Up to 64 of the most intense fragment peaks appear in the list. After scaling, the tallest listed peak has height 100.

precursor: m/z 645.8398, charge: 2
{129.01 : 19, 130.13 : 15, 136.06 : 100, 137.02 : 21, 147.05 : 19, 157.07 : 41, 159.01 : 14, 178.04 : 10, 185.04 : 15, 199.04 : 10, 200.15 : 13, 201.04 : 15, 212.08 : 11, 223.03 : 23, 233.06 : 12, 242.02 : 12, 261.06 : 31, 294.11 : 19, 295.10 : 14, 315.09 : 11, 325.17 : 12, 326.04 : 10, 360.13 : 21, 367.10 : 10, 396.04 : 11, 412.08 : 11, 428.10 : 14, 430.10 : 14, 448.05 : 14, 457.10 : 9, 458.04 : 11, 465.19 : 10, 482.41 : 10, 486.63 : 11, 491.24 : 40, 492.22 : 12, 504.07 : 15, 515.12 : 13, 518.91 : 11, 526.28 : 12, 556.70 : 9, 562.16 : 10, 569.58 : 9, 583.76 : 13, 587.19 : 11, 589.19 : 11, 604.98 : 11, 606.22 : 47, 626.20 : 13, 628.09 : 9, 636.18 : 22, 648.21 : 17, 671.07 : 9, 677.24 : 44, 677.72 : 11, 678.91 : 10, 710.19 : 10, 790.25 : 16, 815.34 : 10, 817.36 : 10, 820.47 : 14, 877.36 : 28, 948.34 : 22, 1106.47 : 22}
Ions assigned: 129.01 is y1-H2O, 147.05 is y1, 157.07 is a2, 185.04 is b2, 242.02 is b3, 261.06 is y3, 315.09 is a4, 325.17 is b4-H2O, 360.13 is y4, 491.24 is y5, 492.22 is y5 isotope, 589.19 is y6-NH3, 606.22 is y6, 677.24 is y7, 790.25 is y8, 877.36 is y9, 948.34 is y10, 1106.47 is y12
Peptide: ALGTASLAN(deam)MVGGK
Match confidence: 95%
Other possibilities: none close
Modifications: deamidation on N9 | Molecular formula: C54H95N15O19S | Calculated monoisotopic mass: 1289.6649 Da | Precursor error: +0.1 ppm | Backbone bonds with an ion: 11 of 13 | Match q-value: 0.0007 | Protein match: Uncharacterized protein (Tery_1809, Q114K8) | Location: 89-102 | Organism: Trichodesmium erythraeum | Observed mass: 1289.665 Da

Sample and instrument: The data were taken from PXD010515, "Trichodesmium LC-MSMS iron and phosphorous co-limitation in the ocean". Sample organism: Trichodesmium erythraeum IMS101. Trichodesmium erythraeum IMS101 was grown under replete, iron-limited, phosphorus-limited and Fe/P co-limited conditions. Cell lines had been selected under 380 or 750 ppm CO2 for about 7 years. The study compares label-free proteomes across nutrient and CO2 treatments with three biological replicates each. Experimental condition: strain: IMS101. Cleaved with trypsin. Instrument | Orbitrap Fusion. Expect fragment mass errors of up to 0.5 m/z.